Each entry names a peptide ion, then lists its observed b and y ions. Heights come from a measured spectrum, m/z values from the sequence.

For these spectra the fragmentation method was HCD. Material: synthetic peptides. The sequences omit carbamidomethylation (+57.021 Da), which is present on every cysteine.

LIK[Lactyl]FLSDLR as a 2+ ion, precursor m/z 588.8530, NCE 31
175.12 12 y1
227.18 19 b2
288.20 85 y2
302.18 3 y5(2+)
403.23 5 y3
427.29 32 b3
475.77 19 y7(2+)
490.26 22 y4
532.31 2 y8(2+)
574.36 4 b4
603.35 47 y5
687.44 2 b5
750.41 99 y6
950.53 100 y7
1063.61 5 y8

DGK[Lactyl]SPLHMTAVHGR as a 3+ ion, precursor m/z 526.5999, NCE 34
173.06 21 b2
175.12 29 y1
185.10 10 y3(2+)
187.09 2 b3(2+)
232.14 18 y2
369.20 31 y3
373.17 59 b3
386.20 5 y7(2+)
404.20 3 b7(2+)
454.73 87 y8(2+)
460.20 4 b4
468.27 18 y4
511.27 14 y9(2+)
539.30 28 y5
559.80 48 y10(2+)
603.31 91 y11(2+)
640.35 89 y6
703.37 12 y12(2+)
731.88 6 y13(2+)
771.39 100 y7
807.40 3 b7
908.45 47 y8
1021.54 12 y9
1118.59 6 y10

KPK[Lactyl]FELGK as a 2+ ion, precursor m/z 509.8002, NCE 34
147.11 40 y1
204.13 80 y2
226.15 8 b2
317.22 24 y3
351.69 2 b5(2+)
397.23 1 y6(2+)
426.27 7 b3
436.75 1 b7(2+)
445.75 56 y7(2+)
446.26 35 y4
573.34 10 b4
593.33 23 y5
702.38 31 b5
793.45 21 y6
815.47 23 b6
872.49 25 b7
890.50 100 y7

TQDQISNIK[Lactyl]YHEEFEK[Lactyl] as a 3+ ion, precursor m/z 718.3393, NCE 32
110.07 11 y1(2+)
219.13 1 y1
230.11 100 b2
248.13 3 y3(2+)
345.14 37 b3
348.18 6 y2
445.70 9 y6(2+)
473.20 28 b4
495.24 9 y3
527.23 6 y7(2+)
586.28 7 b5
624.29 18 y4
627.29 25 y8(2+)
683.83 15 y9(2+)
740.85 15 y10(2+)
753.33 18 y5
765.37 3 b12(2+)
784.37 80 y11(2+)
787.36 6 b7
840.91 30 y12(2+)
890.39 36 y6
900.44 2 b8
903.42 1 b14(2+)
904.94 5 y13(2+)
962.45 44 y14(2+)
1053.45 51 y7
1253.57 46 y8
1366.65 6 y9
1480.70 10 y10
1567.73 15 y11

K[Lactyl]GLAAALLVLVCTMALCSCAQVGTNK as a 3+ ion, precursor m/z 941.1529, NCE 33
147.11 78 y1
181.61 68 y3(2+)
258.14 79 b2
261.16 33 y2
371.23 100 b3
442.27 81 b4
513.30 27 b5
584.34 33 b6
697.42 46 b7
850.86 10 y15(2+)

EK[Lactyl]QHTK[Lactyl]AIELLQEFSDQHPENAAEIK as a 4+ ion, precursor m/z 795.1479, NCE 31
147.11 49 y1
260.20 65 y2
323.17 3 b7(3+)
330.17 26 b2
389.24 16 y3
436.23 5 y8(2+)
448.73 32 b6(2+)
458.22 6 b3
460.28 34 y4
484.25 68 b7(2+)
495.90 5 y13(3+)
504.76 13 y9(2+)
540.79 36 b8(2+)
568.79 11 y10(2+)
595.28 12 b4
605.31 94 b9(2+)
619.30 6 y16(3+)
626.30 7 y11(2+)
645.36 14 y6
661.85 44 b10(2+)
669.82 41 y12(2+)
681.34 2 b16(3+)
696.33 8 b5
718.39 2 b11(2+)
743.35 99 y13(2+)
774.40 23 y7
782.42 8 b12(2+)
807.87 54 y14(2+)
871.45 100 y8
871.90 71 y15(2+)
896.45 31 b6
928.44 58 y16(2+)
967.48 66 b7
984.99 11 y17(2+)
1008.51 24 y9
1021.51 6 b16(2+)
1049.51 21 y18(2+)
1080.57 43 b8
1136.57 6 y10
1209.61 38 b9
1292.15 1 y22(2+)
1322.70 35 b10
1435.78 18 b11
1485.70 2 y13
1614.74 2 y14
1742.80 2 y15

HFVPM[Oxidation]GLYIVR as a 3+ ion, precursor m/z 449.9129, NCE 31
175.12 57 y1
241.13 24 b4(2+)
274.19 20 y2
275.67 9 y4(2+)
285.13 17 b2
314.65 23 b5(2+)
343.16 9 b6(2+)
384.20 72 b3
387.27 28 y3
481.26 4 b4
550.33 100 y4
628.29 3 b5
663.42 6 y5
685.31 33 b6
720.44 30 y6
798.40 2 b7

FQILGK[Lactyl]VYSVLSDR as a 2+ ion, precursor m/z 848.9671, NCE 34
175.12 19 y1
276.13 100 b2
290.15 2 y2
377.18 8 y3
389.22 24 b3
490.26 9 y4
502.30 2 b4
559.32 1 b5
569.81 1 y9(2+)
589.33 5 y5
654.86 1 y11(2+)
676.36 14 y6
759.44 2 b6
839.43 37 y7
858.51 1 b7
938.49 37 y8
1021.57 1 b8
1138.61 16 y9
1195.63 88 y10
1308.72 57 y11
1421.80 31 y12
1549.86 1 y13

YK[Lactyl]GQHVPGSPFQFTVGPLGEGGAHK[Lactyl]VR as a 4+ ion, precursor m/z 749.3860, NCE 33
175.12 13 y1
228.14 2 y5(3+)
247.15 1 y6(3+)
274.19 10 y2
306.18 4 y4(2+)
343.67 4 b5(2+)
364.19 10 b2
370.21 2 y6(2+)
393.20 2 b6(2+)
398.22 2 y11(3+)
398.72 9 y7(2+)
417.23 2 y12(3+)
421.21 2 b3
463.25 4 y8(2+)
470.24 2 b8(2+)
474.30 11 y3
491.76 26 y9(2+)
513.75 6 b9(2+)
548.30 9 y10(2+)
549.27 3 b4
562.28 5 b10(2+)
596.83 58 y11(2+)
611.36 16 y4
625.34 100 y12(2+)
635.81 5 b11(2+)
657.01 2 y18(3+)
674.87 31 y13(2+)
682.40 5 y5
686.33 25 b5
699.84 10 b12(2+)
725.39 22 y14(2+)
737.38 2 y21(3+)
739.42 12 y6
773.38 5 b13(2+)
785.39 80 b6
796.44 55 y7
798.93 23 y15(2+)
862.96 6 y16(2+)
925.48 18 y8
939.47 5 b8
982.51 63 y9
1026.50 30 b9
1095.59 17 y10
1105.57 8 y21(2+)
1192.64 25 y11
1249.66 41 y12
1270.62 15 b11
1348.73 7 y13
1398.68 5 b12
1449.78 6 y14

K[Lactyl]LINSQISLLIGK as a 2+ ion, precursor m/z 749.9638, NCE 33
147.11 20 y1
204.13 55 y2
314.21 100 b2
317.22 28 y3
427.29 46 b3
430.30 25 y4
541.33 6 b4
543.39 10 y5
628.37 3 b5
630.42 25 y6
743.50 13 y7
756.43 20 b6
869.51 12 b7
871.56 7 y8
958.59 21 y9
1069.63 3 b9
1072.64 49 y10
1185.72 42 y11
1298.80 8 y12

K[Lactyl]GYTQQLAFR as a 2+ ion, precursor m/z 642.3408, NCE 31
175.12 64 y1
258.14 100 b2
322.19 39 y2
393.22 86 y3
421.21 90 b3
506.31 37 y4
522.26 11 b4
542.28 1 y9(2+)
634.37 69 y5
762.43 60 y6
778.37 1 b6
863.47 79 y7
891.46 2 b7
962.49 2 b8
1026.54 45 y8
1083.56 46 y9

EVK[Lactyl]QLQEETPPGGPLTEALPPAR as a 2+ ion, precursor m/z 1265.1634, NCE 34
175.12 20 y1
343.21 7 y3
429.23 17 b3
440.26 99 y4
624.38 10 y6
686.88 15 y14(2+)
1045.54 10 b19(2+)
1178.65 11 y12
1372.76 100 y14
1473.81 23 y15
1602.85 10 y16
1731.89 11 y17

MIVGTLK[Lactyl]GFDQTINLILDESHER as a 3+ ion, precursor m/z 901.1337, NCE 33
175.12 11 y1
245.13 60 b2
304.16 5 y2
344.20 9 b3
401.22 4 b4
441.22 11 y3
502.27 6 b5
528.25 23 y4
613.31 3 y10(2+)
657.30 40 y5
669.85 3 y11(2+)
682.35 3 b12(2+)
772.32 50 y6
815.47 5 b7
841.92 4 y14(2+)
885.41 100 y7
915.46 6 y15(2+)
943.97 9 y16(2+)
998.49 64 y8
1019.56 4 b9
1044.02 6 y17(2+)
1111.57 29 y9
1134.59 5 b10
1179.60 17 y20(2+)
1225.62 76 y10
1338.70 38 y11
1439.75 26 y12
1567.81 5 y13
1682.83 8 y14
1886.92 12 y16